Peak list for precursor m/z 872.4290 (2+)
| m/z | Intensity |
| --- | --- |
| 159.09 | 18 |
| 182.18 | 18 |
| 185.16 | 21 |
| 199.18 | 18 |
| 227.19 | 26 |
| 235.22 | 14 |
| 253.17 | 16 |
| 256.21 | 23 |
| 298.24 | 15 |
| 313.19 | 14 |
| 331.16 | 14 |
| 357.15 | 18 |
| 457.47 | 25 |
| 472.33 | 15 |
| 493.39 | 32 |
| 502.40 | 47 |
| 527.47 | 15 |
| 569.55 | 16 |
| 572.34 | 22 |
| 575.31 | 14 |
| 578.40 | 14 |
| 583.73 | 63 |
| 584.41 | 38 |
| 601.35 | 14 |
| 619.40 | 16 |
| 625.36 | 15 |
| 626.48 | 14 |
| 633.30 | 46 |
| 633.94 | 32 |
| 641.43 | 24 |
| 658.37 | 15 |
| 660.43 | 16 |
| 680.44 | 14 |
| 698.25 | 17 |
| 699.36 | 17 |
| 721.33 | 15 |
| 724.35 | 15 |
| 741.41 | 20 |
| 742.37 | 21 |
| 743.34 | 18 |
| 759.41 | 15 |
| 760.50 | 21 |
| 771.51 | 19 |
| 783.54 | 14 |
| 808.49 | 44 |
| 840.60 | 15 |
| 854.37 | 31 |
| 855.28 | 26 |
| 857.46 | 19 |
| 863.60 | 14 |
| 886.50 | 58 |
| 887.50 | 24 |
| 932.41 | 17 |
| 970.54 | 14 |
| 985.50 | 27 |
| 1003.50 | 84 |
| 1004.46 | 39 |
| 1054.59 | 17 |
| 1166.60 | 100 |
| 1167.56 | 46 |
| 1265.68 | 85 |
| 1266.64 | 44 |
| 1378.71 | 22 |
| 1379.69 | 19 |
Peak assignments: y1 182.18, y2 253.17, y5 578.40, y6 741.41, b2 185.16, b5 472.33, b9 932.41, b10 1003.50, b11 1166.60, b12 1265.68, b13 1378.71, y2-18 235.22, b10-18 985.50, p-18^2+ 863.60, b10 13C 1004.46, b11 13C 1167.56, b12 13C 1266.64, b13 13C 1379.69
Best candidate: AP(ox)SAEVEMTAYVLLAY (confidence 50%); else APSAEVEM(ox)TAYVLLAY (confidence 45%)
Localization is not certain.
Neutral mass: 1742.843 Da

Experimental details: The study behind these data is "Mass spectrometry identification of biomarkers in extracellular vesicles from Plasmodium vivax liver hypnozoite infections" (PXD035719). Digestion: trypsin. Acquisition: HCD on Orbitrap Fusion Lumos. The fragment scans are low resolution (about ±0.5 m/z).